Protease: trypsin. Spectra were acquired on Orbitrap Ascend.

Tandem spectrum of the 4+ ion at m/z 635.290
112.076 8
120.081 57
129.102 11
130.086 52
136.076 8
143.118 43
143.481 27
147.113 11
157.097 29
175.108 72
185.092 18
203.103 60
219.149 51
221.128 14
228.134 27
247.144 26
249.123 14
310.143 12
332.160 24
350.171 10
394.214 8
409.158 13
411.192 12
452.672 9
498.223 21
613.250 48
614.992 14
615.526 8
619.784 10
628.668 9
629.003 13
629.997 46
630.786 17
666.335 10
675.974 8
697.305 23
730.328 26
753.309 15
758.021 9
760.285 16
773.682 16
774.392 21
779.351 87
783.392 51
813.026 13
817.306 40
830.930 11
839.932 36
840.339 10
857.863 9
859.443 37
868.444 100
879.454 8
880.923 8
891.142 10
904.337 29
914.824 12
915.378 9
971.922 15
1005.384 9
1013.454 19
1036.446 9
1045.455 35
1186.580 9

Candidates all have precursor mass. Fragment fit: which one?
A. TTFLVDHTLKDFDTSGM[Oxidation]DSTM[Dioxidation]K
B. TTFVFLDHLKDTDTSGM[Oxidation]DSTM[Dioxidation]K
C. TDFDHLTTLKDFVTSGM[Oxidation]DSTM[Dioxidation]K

(B)

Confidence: 0.90
Assigned peaks: 120.081 immonium F, 129.102 y1-18, 130.086 y1-17, 147.113 y1, 175.108 a2, 185.092 b2-18, 203.103 b2, 219.149 internal-FV-28, 221.128 internal-TF-28, 247.144 internal-FV, 249.123 internal-TF, 310.143 y2, 332.160 b3-18, 350.171 b3, 394.214 internal-FVF, 409.158 y7(2+), 411.192 y3, 452.672 y8(2+), 498.223 y4, 613.250 y5, 630.786 precursor-18(4+), 697.305 y18(3+), 730.328 y19(3+), 753.309 y7-64, 760.285 y6, 779.351 y20(3+), 813.026 y21(3+), 817.306 y7, 840.339 y8-64, 857.863 y15(2+), 880.923 b16-18(2+), 904.337 y8, 915.378 y16(2+), 971.922 y17(2+), 1005.384 y9, 1013.454 y18-64(2+), 1036.446 y18-18(2+), 1045.455 y18(2+)